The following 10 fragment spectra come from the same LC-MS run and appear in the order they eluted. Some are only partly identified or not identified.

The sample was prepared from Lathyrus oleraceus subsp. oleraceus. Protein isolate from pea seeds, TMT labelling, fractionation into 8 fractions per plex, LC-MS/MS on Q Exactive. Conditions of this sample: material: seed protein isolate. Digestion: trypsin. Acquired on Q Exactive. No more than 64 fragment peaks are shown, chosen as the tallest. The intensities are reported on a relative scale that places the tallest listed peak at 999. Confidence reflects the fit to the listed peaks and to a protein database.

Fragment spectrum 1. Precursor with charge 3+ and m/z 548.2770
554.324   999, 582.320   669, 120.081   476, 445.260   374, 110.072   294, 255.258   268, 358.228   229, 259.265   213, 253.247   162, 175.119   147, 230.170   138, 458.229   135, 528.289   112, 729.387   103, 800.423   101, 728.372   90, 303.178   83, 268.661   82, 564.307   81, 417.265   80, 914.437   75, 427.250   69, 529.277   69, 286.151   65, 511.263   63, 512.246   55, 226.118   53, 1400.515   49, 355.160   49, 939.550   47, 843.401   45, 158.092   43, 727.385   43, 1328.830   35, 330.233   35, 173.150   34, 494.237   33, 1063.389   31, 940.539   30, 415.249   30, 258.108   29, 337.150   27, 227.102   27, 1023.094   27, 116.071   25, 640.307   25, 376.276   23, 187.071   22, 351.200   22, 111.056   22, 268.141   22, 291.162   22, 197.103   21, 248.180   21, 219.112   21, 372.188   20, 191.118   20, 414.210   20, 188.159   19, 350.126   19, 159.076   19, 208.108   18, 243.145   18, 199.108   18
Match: (tmt)-QSHFADAQPQ(deam)QR
Conf.: fairly high, 90%
Other candidates: (tmt)-QSHFADAQ(deam)PQQR - very low, 5%
Modified residues: a TMT 6/10/11-plex tag on the N-terminus and deamidation on Q10
Share of listed intensity explained: 76%
Fragment matches (first sequence): y1 175.119, y2 303.178, y4 529.277, y6 728.372, y7 843.401, y8 914.437, b1 358.228, b2 445.260, b3 582.320, b4 729.387, b5 800.423, b6(2+) 458.229, y1-17 158.092, y2-17 286.151, y3-18 414.210, y4-18 511.263, y4-17 512.246, y5-17 640.307, b2-18 427.250, b3-18 564.307, a1 330.233, a2 417.265, a3 554.324, internal AD-28 159.076, internal AD 187.071, internal FA-28 191.118, internal PQ(deam)-28 199.108, internal FA 219.112, internal QP 226.118, internal PQ(deam) 227.102, internal Q(deam)Q 258.108, internal QPQ(deam) 355.160, immonium H 110.072, immonium F 120.081, whole tag 230.170

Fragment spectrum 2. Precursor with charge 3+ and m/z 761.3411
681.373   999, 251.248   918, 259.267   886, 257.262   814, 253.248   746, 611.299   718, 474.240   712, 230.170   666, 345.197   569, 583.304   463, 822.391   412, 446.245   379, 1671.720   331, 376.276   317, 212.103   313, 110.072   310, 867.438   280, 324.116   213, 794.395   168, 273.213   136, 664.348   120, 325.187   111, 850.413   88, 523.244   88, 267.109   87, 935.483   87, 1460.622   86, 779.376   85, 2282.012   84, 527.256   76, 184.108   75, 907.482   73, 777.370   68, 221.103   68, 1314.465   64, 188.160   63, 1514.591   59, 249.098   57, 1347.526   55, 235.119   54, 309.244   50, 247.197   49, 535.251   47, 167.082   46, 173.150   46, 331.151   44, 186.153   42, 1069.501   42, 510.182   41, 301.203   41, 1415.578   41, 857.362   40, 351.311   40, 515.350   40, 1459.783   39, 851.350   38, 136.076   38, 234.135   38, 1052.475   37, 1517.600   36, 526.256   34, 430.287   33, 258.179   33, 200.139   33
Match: [+229.1629]-DEHPNLC[+45.9877]ESDADC[+45.9877]RK[+229.1629]
Conf.: fairly high, 90%
Other candidates: nothing close
Fragment matches: y1 376.276, y3 681.373, y5 867.438, y7 1069.501, y7(2+) 535.251, y9 1347.526, y10 1460.622, y12 1671.720, b1 345.197, b2 474.240, b3 611.299, b5 822.391, b6 935.483, b10 1415.578, y2-17 515.350, y2-17(2+) 258.179, y3-17 664.348, y4-17 779.376, y5-17 850.413, y7-17 1052.475, a2 446.245, a3 583.304, a5 794.395, a6 907.482, precursor 2282.012, internal PN-28 184.108, internal PN 212.103, internal HP 235.119, internal EH-18 249.098, internal EH 267.109, internal PNL 325.187, immonium H 110.072, whole tag 230.170

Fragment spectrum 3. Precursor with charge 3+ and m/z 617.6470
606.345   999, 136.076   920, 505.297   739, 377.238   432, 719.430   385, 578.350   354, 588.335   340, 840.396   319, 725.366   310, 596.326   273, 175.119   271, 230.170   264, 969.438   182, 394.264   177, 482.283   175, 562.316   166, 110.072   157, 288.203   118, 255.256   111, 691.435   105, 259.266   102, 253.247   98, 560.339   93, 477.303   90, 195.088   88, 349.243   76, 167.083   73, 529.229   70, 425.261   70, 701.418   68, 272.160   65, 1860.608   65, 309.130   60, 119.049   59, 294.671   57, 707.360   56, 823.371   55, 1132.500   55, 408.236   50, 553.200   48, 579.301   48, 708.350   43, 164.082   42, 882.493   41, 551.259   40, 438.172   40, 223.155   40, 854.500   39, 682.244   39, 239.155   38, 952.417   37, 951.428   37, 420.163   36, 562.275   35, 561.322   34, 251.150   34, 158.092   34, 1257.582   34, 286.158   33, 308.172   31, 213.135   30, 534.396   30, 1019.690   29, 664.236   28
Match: (tmt)-FQTLYEN(deam)ENGHIR
Conf.: high, 99%
Other candidates: nothing close
Modified residues: a TMT 6/10/11-plex tag on the N-terminus and deamidation on N7
Share of listed intensity explained: 82%
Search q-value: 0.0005
Fragment matches: y1 175.119, y2 288.203, y3 425.261, y3(2+) 213.135, y4 482.283, y5 596.326, y6 725.366, y7 840.396, y8 969.438, y9 1132.500, b1 377.238, b2 505.297, b3 606.345, b4 719.430, b5 882.493, y1-17 158.092, y3-17 408.236, y5-17 579.301, y6-18 707.360, y7-17 823.371, y8-18 951.428, y8-17 952.417, b3-18 588.335, b4-18 701.418, a1 349.243, a2 477.303, a3 578.350, a4 691.435, a5 854.500, internal GH 195.088, internal HI-28 223.155, internal HI 251.150, internal GHI 308.172, internal NGH 309.130, internal ENGH 438.172, immonium H 110.072, immonium Y 136.076, whole tag 230.170

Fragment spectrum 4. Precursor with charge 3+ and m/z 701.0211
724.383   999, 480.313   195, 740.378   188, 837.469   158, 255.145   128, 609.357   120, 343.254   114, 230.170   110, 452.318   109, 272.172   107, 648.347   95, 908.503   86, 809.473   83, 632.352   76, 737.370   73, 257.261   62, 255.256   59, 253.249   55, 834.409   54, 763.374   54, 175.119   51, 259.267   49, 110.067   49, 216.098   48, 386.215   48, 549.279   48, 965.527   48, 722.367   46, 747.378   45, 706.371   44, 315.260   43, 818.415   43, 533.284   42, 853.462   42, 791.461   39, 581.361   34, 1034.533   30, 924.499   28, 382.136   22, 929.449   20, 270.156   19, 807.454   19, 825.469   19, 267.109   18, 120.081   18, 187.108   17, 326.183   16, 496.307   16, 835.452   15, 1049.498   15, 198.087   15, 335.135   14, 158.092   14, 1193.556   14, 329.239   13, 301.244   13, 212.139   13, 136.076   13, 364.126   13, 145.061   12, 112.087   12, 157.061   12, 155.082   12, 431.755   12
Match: no peptide assigned

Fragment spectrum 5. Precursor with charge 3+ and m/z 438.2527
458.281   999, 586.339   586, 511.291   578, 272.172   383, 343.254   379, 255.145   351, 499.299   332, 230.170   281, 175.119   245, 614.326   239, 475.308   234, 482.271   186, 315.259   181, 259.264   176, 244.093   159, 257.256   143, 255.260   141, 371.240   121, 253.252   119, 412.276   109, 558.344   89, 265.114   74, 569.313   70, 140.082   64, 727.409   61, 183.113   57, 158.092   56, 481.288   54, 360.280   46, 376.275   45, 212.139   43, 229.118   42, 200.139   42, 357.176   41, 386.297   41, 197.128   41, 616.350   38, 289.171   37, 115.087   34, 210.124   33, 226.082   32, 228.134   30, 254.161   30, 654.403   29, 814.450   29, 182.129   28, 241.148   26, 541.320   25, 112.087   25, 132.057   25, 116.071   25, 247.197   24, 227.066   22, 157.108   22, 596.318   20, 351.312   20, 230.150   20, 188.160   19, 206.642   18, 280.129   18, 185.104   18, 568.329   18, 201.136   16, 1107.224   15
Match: (tmt)-LN(deam)QLDQVPR
Conf.: high, 99%
Other candidates: nothing close
Modified residues: a TMT 6/10/11-plex tag on the N-terminus and deamidation on N2
Share of listed intensity explained: 68%
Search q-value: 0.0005
Organism: Pisum sativum
Fragment matches: y1 175.119, y2 272.172, y3 371.240, y4 499.299, y5 614.326, y6 727.409, b1 343.254, b2 458.281, b3 586.339, b5 814.450, y1-18 157.108, y1-17 158.092, y2-18 254.161, y2-17 255.145, y4-18 481.288, y4-17 482.271, y5-18 596.318, b3-18 568.329, b3-17 569.313, a1 315.259, a3 558.344, internal VP 197.128, internal QV-28 200.139, internal QV 228.134, internal LD 229.118, internal N(deam)Q 244.093, internal N(deam)QL 357.176, immonium R-17 112.087, whole tag 230.170

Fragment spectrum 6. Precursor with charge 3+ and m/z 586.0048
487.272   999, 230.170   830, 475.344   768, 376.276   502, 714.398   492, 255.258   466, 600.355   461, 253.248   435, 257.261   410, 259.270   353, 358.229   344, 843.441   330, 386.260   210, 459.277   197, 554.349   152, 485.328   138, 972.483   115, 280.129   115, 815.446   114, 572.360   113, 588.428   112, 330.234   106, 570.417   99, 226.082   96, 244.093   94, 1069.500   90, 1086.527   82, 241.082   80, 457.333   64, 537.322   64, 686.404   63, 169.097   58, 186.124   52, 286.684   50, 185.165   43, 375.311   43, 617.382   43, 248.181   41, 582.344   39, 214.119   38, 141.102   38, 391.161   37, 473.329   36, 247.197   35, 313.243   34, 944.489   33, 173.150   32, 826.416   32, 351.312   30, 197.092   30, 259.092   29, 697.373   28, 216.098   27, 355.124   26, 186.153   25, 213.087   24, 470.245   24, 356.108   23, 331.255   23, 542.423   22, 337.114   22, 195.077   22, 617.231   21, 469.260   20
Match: no peptide assigned

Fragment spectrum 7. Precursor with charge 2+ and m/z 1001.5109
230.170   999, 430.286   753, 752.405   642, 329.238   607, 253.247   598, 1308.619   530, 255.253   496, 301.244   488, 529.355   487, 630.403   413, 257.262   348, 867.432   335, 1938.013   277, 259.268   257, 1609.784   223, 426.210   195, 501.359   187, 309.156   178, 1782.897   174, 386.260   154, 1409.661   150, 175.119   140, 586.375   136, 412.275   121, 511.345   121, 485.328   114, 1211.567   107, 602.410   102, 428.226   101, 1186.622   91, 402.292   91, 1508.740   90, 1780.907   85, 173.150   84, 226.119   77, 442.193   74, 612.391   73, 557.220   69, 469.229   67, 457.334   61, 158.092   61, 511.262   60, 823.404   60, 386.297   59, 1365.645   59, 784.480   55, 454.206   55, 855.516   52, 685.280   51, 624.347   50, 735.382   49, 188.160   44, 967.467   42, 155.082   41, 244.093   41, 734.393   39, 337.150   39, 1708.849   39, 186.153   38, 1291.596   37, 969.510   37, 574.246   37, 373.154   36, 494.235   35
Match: (tmt)-VTVTPGATDDQIM(ox)D(-h2o)GVR
Conf.: fairly high, 85%
Other candidates: nothing close
Modified residues: a TMT 6/10/11-plex tag on the N-terminus, oxidation on M13 and dehydration on D14
Share of listed intensity explained: 65%
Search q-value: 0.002
Fragment matches: y1 175.119, y4 428.226, b1 329.238, b2 430.286, b3 529.355, b4 630.403, b6 784.480, b7 855.516, b10 1186.622, y1-17 158.092, y5-64 511.262, y6-64 624.347, y7-64 752.405, y8-64 867.432, y12-64 1211.567, y13-64 1308.619, y14-64 1409.661, y15-64 1508.740, y16-64 1609.784, b2-18 412.275, b3-18 511.345, b4-18 612.391, a1 301.244, a2 402.292, a3 501.359, a4 602.410, precursor-64(2+) 969.510, internal PGA 226.119, internal PGATD 442.193, internal PGATDD 557.220, whole tag 230.170

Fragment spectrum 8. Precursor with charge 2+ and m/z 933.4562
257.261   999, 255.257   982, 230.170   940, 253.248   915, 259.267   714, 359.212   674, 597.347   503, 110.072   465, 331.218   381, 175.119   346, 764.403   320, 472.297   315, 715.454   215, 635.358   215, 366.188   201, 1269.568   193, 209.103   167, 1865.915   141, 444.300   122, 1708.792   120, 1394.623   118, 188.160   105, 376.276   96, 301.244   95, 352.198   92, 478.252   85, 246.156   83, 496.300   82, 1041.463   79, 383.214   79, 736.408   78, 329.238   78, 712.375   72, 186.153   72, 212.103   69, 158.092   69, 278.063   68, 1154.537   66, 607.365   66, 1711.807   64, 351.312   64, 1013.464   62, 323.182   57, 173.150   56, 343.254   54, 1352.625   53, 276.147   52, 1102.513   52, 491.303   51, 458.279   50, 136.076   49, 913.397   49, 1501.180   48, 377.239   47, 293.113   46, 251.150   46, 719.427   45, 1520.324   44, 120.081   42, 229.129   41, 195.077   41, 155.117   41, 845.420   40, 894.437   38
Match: [+229.1629]-ELYEC[+45.9877]QLDTIHAR
Conf.: fairly high, 90%
Other candidates: nothing close
Fragment matches: y1 175.119, y2 246.156, y3 383.214, y4 496.300, y5 597.347, y6 712.375, y9 1102.513, y11 1394.623, b1 359.212, b2 472.297, b3 635.358, b4 764.403, b5 913.397, b6 1041.463, b7 1154.537, b8 1269.568, y1-17 158.092, y2-17 229.129, y3-17 366.188, a1 331.218, a2 444.300, a3 607.365, a4 736.408, a6 1013.464, precursor 1865.915, internal HA 209.103, internal IH 251.150, internal C[+45.9877]Q 278.063, internal YE 293.113, internal TIH 352.198, immonium H 110.072, immonium Y 136.076, whole tag 230.170

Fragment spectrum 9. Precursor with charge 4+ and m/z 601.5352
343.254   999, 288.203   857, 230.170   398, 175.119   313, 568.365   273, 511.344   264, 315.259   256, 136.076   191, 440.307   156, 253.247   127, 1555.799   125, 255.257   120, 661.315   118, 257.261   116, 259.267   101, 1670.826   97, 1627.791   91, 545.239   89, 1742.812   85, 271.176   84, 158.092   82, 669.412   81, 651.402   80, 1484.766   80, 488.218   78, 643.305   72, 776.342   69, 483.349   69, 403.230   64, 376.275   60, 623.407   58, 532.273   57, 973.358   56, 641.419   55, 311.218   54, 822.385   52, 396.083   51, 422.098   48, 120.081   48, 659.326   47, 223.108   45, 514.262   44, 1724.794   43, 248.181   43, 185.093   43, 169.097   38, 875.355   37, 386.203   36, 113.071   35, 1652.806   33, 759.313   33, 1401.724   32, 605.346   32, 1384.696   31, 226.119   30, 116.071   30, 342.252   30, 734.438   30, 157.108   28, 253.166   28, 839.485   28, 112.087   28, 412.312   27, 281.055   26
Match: (tmt)-IPAGTTSYLVNQDDEEDLR with a calcium ion in place of two protons (+37.947 Da); the site is not settled
Conf.: low, 45%
Other candidates: (tmt)-LPAGTTSYLVNQDDEEDLR with a calcium ion in place of two protons (+37.947 Da); the site is not settled - low, 45%
Fragment matches (first sequence): y1 175.119, y2 288.203, y3 403.230, y4 532.273, y5 661.315, y6 776.342, b1 343.254, b2 440.307, b3 511.344, b4 568.365, b5 669.412, b13 1627.791, b14 1742.812, y1-18 157.108, y1-17 158.092, y2-17 271.176, y3-17 386.203, y4-18 514.262, y5-18 643.305, y6-17 759.313, b5-18 651.402, b7-18 839.485, b14-18 1724.794, a1 315.259, a2 412.312, a3 483.349, a5 641.419, internal PA 169.097, internal PAG 226.119, internal NQD(ca) 396.083, immonium R-17 112.087, immonium Y 136.076, whole tag 230.170

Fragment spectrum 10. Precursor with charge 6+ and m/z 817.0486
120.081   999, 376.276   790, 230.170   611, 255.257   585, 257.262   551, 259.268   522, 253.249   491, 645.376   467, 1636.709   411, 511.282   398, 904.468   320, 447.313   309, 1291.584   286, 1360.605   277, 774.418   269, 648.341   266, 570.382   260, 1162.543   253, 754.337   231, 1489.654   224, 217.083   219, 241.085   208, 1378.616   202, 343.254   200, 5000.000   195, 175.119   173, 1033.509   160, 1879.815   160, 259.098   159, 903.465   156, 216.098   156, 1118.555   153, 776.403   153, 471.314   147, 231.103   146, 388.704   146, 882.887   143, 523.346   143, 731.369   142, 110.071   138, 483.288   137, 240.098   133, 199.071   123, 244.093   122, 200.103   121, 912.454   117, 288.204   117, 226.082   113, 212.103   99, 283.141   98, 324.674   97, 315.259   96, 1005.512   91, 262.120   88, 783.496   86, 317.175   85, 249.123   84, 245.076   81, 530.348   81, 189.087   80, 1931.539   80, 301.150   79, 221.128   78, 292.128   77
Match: (tmt)-SGHHQQEEESEEQNEGNSVLSGFSSEFLAQTFNTEEDT(-h2o)AK(tmt)
Conf.: very low, 35%
Other candidates: nothing close
Fragment matches: y1 376.276, y2 447.313, y3 530.348, y4 645.376, y5 774.418, y6 903.465, y8 1118.555, b3 511.282, b4 648.341, b4(2+) 324.674, b5 776.403, b5(2+) 388.704, b6 904.468, b7 1033.509, b8 1162.543, b9 1291.584, b10 1378.616, b11(2+) 754.337, b12 1636.709, b13(2+) 882.887, b10-18 1360.605, b11-18 1489.654, a3 483.288, a7 1005.512, internal ES-28 189.087, internal DT(-h2o) 199.071, internal AQ 200.103, internal NT 216.098, internal ES 217.083, internal TF-28 221.128, internal NE-18 226.082, internal NE 244.093, internal ED 245.076, internal TF 249.123, internal FN 262.120, internal NSV-18 283.141, internal SGF 292.128, internal NSV 301.150, immonium H 110.071, immonium F 120.081, whole tag 230.170